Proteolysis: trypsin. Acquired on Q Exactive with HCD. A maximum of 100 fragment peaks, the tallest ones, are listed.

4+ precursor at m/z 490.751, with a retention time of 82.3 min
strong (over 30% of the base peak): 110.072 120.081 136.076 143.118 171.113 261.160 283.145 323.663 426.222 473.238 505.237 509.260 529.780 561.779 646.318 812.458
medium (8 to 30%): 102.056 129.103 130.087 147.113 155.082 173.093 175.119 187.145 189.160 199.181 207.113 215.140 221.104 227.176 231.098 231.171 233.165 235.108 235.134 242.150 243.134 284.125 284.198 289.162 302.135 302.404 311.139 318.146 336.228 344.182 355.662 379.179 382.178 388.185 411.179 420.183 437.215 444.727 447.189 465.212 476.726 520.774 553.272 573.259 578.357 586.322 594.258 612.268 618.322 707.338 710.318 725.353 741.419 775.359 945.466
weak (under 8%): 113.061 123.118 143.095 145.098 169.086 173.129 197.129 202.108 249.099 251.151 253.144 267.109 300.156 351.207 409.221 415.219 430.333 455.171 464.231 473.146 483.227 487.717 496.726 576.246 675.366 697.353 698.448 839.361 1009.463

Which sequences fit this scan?
FYATEIILGLEHM[Oxidation]HNR
Confidence: secure, 99%
Other contenders: nothing close

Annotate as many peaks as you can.
102.06 imm(E); 110.07 imm(H); 120.08 imm(F); 136.08 imm(Y); 143.12 int LG-CO; 145.10 int AT-CO; 155.08 int AT-H2O; 171.11 int LG; 173.09 int AT; 175.12 y1; 199.18 int II-CO; 207.11 int YA-CO; 215.14 int EI-CO; 227.18 int II; 231.10 int TE; 235.11 int YA; 243.13 int EI; 249.10 int EH-H2O; 267.11 int EH; 283.15 a2; 284.13 int ATE-H2O; 284.20 int ILG; 289.16 y2; 300.16 int GLE; 302.14 int ATE; 311.14 b2; 323.66 y5-CH4SO++; 344.18 int TEI; 355.66 y5++; 382.18 b3; 388.19 y6-CH4SO++; 411.18 y6-H2O++; 415.22 int ATEI; 420.18 y6++; 426.22 y3; 437.22 int GLEH; 444.73 y7-CH4SO++; 465.21 b4-H2O; 473.24 y8-CH4SO++; 476.73 y7++; 483.23 b4; 496.73 y8-NH3++; 505.24 y8++; 509.26 y4-CH4SO; 529.78 y9-CH4SO++; 553.27 y9-NH3++; 561.78 y9++; 573.26 y4; 586.32 y10-CH4SO++; 594.26 b5-H2O; 612.27 b5; 618.32 y10++; 646.32 y5-CH4SO; 707.34 b6-H2O; 710.32 y5; 725.35 b6; 775.36 y6-CH4SO; 839.36 y6; 945.47 y8-CH4SO; 1009.46 y8

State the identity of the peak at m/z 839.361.
The ion y6 gives the peak at m/z 839.361; it corresponds to the last 6 residues (EHMHNR), charge 1+.

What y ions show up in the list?
y1, y2, y3, y4, y5, y6, y7, y8, y9 and y10.

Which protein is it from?
G protein-coupled receptor kinase 3 (GRK3, P35626), residues 296 to 311.